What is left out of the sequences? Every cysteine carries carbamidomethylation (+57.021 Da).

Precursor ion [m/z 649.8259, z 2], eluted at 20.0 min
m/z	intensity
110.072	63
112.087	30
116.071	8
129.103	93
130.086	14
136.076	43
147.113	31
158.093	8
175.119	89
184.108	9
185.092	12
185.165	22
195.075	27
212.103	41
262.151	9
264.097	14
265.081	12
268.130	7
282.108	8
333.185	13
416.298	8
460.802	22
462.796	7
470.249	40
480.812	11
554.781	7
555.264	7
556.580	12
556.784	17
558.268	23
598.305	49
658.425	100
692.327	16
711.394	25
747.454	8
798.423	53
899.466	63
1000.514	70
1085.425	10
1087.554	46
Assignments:
m/z 175.119: y1 +R
m/z 262.151: y2 +S
m/z 333.185: y3 +A
m/z 470.249: y4 +H
m/z 598.305: y5 +Q
m/z 711.394: y6 +I
m/z 798.423: y7 +S
m/z 899.466: y8 +T
m/z 1000.514: y9 +T
m/z 1087.554: y10 +S
m/z 212.103: b2 +NP
m/z 158.093: y1-NH3
m/z 195.075: b2-NH3
m/z 282.108: b3-NH3
m/z 184.108: a2
m/z 185.092: internal PS
m/z 110.072: imm H
m/z 112.087: imm R-NH3
Ranked matches:
1. NPSTTSIQHASR [99%]
Chemical formula: C52H87N19O20 | Calculated monoisotopic mass: 1297.6375 Da | Precursor error: -0.2 ppm | Cleavages seen: 10 of 11 | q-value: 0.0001 | Order not shown by the fragments: N1-P2

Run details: The sample material stems from Arabidopsis thaliana. Recorded for this sample: strain: Col-0; material: roots; treatment: naphthyl acetic acid; dose: 5 µM; time: 3 days after treatment (17 days growth); medium: 0.3x Murashige and Skoog, 1% sucrose, liquid; extract: anti-GFP co-immunoprecipitation of crosslinked microsomes. The sample was digested using trypsin. The peptides were measured on Q Exactive.